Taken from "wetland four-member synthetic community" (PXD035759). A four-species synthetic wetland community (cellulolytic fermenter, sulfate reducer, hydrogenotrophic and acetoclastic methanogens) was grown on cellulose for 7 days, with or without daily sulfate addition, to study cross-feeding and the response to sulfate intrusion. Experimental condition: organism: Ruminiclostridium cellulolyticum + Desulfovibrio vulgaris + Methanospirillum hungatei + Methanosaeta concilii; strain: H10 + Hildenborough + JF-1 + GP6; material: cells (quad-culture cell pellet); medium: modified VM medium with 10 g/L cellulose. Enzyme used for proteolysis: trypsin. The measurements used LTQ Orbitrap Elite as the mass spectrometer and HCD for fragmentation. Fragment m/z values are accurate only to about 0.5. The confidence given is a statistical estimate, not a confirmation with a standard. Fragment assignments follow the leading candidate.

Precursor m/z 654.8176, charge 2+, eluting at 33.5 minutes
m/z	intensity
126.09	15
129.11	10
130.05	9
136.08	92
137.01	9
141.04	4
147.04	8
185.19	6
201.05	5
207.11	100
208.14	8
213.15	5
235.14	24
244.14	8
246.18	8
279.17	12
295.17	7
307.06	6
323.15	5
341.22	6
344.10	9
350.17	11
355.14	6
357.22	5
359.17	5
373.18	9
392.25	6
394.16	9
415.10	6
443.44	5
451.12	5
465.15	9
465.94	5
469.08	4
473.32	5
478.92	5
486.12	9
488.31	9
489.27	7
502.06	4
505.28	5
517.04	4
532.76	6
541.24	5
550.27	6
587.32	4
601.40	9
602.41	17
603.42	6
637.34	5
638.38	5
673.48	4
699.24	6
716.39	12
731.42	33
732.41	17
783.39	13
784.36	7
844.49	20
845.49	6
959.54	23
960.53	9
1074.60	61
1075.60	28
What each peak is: 147.04 = y1 +K, 246.18 = y2 +V, 359.17 = y3 +I, 488.31 = y4 +E, 602.41 = y5 +N, 731.42 = y6 +E, 844.49 = y7 +I, 959.54 = y8 +D, 1074.60 = y9 +D, 235.14 = b2 +AY, 350.17 = b3 +D, 465.15 = b4 +D, 129.11 = y1-18, 341.22 = y3-18, 207.11 = a2, 550.27 = a5, 136.08 = imm Y, 603.42 = y5 13C, 732.41 = y6 13C, 845.49 = y7 13C, 960.53 = y8 13C, 1075.60 = y9 13C
Peptide: AYDDIENEIVK
ID confidence: 99%
Modifications: none | Bond coverage: 9 of 10 | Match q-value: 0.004 | Source protein: Sulfatase (Ccel_3207, B8I0U1) | Protein positions: 426-436 | Residues whose order the peaks leave open: A1-Y2